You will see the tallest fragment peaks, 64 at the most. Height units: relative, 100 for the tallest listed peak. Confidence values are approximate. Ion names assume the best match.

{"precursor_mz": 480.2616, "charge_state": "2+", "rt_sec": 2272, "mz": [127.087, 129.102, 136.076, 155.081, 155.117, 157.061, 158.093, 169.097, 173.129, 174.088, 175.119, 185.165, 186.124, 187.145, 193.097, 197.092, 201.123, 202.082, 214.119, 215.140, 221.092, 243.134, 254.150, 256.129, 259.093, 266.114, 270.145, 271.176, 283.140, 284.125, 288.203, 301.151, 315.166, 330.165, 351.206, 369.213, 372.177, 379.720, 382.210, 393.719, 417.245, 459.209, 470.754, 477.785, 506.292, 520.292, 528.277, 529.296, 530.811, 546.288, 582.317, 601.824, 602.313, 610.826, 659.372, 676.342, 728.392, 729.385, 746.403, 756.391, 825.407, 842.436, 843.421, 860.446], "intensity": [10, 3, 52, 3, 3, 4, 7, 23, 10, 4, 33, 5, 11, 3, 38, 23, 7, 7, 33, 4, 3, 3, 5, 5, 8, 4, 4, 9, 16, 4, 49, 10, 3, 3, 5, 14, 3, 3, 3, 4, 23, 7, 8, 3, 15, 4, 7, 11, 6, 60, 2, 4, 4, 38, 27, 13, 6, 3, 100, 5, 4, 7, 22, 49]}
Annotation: 746.403 = y6 | 546.288 = y4 | 860.446 = y7 | 288.203 = y2 | 175.119 = y1 | 214.119 = b2 | 659.372 = y5 | 417.245 = y3 | 197.092 = b2-NH3 | 843.421 = y7-NH3 | 283.140 = b3-H2O | 186.124 = a2 | 301.151 = b3 | 173.129 = internal-SL-CO | 271.176 = y2-NH3 | 259.093 = internal-EE | 842.436 = y7-H2O | 201.123 = internal-SL | 202.082 = internal-NS | 528.277 = y4-H2O | 158.093 = y1-NH3 | 459.209 = internal-SLEE | 728.392 = y6-H2O | 174.088 = internal-NS-CO | 284.125 = b3-NH3 | 215.140 = internal-LE-CO | 729.385 = y6-NH3 | 243.134 = internal-LE | 315.166 = internal-NSL | 372.177 = internal-LEE | 330.165 = internal-SLE
Call: VNSLEEIR, 0.99
Mods: none | Formula: C40H70N12O15 | Theoretical neutral mass: 958.5084 Da | Error: +0.3 ppm | Cleavages seen: 7 of 7 | Source protein: Spectrin (PTSG_09540, F2ULA6) | Order not shown by the fragments: none

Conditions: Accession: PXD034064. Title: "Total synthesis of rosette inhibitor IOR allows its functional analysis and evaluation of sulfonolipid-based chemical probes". Proteins were digested with trypsin.